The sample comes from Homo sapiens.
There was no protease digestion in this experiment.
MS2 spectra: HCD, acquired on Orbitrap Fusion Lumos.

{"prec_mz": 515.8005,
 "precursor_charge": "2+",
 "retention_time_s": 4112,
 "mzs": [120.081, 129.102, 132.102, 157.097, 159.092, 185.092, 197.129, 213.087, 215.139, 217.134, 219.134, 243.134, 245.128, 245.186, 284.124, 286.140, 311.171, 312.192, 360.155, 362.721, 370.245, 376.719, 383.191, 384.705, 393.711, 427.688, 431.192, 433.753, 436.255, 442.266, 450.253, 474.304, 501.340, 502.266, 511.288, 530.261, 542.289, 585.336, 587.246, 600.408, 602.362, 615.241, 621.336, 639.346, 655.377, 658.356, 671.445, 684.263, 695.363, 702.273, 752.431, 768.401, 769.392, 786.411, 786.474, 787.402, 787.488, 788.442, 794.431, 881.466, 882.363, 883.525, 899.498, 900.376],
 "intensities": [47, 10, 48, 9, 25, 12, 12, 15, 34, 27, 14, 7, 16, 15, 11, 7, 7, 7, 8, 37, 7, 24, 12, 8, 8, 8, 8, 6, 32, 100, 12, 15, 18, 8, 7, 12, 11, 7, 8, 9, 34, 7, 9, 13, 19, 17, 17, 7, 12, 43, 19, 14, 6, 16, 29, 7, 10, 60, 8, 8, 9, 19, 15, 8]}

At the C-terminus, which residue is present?
That is leucine or isoleucine (L/I).

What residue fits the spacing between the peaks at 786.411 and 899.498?
It works out to 113.087, which fits leucine or isoleucine (L/I) (residue mass 113.084).

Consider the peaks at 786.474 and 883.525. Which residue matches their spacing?
The step is 97.051; proline (P) has residue mass 97.053 and matches it.

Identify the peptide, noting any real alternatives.
FPDAVKQIL
Assignment confidence: 0.99

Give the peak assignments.
442.27 is y8^2; 132.10 is y1; 120.08 is Imm-F; 786.47 is y7; 217.13 is a2; 883.53 is y8; 501.34 is y4; 658.36 is b6; 671.45 is y6; 245.13 is b2; 786.41 is b7; 245.19 is y2; 213.09 is int PD; 899.50 is b8; 768.40 is b7-H2O; 639.35 is int PDAVKQ; 530.26 is b5; 383.19 is int PDAV; 450.25 is b8^2; 185.09 is int PD-CO; 284.12 is int PDA; 600.41 is y5; 393.71 is b7^2; 502.27 is a5; 431.19 is b4; 384.71 is b7-H2O^2; 360.16 is b3; 370.25 is int KQI; 286.14 is int DAV; 511.29 is int PDAVK; 433.75 is y8-NH3^2; 769.39 is b7-NH3

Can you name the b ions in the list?
b2, b3, b4, b5, b6, b7 and b8.

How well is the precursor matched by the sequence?
theoretical_mz=515.8002; error=+0.5 ppm.

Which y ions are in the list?
y1, y2, y4, y5, y6, y7 and y8.

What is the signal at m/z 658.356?
Assignment for m/z 658.356: b6, i.e. the first 6 residues (FPDAVK), charge 1+.